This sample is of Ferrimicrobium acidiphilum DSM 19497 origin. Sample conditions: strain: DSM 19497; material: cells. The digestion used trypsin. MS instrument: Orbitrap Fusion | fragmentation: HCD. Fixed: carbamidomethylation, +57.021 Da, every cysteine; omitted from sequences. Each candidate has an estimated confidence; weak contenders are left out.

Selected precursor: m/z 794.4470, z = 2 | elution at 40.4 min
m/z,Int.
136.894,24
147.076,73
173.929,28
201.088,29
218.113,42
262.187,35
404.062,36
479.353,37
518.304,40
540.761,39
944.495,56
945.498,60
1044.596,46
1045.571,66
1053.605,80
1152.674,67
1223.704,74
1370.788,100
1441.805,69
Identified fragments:
  147.076 y(1)
  201.088 y(2)-NH3
  218.113 y(2)
  518.304 b(10)-H2O^2
  1053.605 b(10)
  1152.674 b(11)
  1223.704 b(12)
  1370.788 b(13)
  1441.805 b(14)
Peptide: VREVLGQASLVAFAQ (0.90)
PTMs: none
Precursor error: +0.9 ppm
Share of listed intensity explained: 57%
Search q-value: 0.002
Protein: Elongation factor Ts (tsf, A0A0D8FVW0)
Location: 246-260
Specificity: one end was not made by the enzyme